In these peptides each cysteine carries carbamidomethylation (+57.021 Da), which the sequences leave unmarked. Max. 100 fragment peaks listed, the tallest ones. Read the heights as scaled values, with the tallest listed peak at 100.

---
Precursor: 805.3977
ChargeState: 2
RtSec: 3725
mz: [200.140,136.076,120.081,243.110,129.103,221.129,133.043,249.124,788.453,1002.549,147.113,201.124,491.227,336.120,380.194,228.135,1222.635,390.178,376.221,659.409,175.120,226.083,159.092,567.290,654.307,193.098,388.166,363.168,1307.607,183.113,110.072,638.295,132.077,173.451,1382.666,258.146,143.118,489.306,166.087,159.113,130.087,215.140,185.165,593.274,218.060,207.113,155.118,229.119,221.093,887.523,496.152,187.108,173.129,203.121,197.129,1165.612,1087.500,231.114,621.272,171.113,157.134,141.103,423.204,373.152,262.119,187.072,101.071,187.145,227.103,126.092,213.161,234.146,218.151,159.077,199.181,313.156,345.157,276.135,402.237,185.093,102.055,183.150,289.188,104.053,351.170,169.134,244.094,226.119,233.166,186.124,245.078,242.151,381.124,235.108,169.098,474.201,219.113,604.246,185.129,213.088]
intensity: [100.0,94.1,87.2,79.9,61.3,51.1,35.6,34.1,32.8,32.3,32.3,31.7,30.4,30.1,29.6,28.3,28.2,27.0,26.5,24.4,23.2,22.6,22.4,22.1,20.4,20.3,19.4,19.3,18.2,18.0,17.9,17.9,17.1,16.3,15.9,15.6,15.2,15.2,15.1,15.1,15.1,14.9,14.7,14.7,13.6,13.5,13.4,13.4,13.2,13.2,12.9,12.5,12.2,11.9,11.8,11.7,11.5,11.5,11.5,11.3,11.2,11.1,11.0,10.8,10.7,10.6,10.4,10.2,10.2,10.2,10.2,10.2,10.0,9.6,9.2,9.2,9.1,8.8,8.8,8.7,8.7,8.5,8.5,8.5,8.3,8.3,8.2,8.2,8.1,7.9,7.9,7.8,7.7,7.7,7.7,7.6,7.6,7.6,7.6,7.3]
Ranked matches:
* NLCGYDVEGIISAAK: 99%
Modified residues: only the fixed ones
Theoretical neutral mass: 1608.7818 Da
Annotated peaks: 102.055 E immonium; 129.103 y1-H2O; 130.087 y1-NH3; 133.043 C(cam) immonium; 136.076 Y immonium; 147.113 y1; 200.140 a2; 201.124 y2-NH3; 218.151 y2; 228.135 b2; 289.188 y3; 336.120 internal GYD; 376.221 y4; 381.124 internal CGY; 388.166 b3; 489.306 y5; 496.152 internal CGYD; 659.409 y7; 788.453 y8; 887.523 y9; 1002.549 y10; 1165.612 y11; 1222.635 y12; 1382.666 y13

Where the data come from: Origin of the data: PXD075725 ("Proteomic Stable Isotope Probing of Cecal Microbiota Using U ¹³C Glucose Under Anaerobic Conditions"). Conditions of this sample: organism: mouse cecal microbiota; treatment: 100% U-13C glucose labelling; medium: deoxygenated M9 medium with 0.3 g/L sodium thioglycolate; setting: anaerobic incubation. Proteins were digested with trypsin. Data were collected with HCD fragmentation on Orbitrap Fusion Lumos.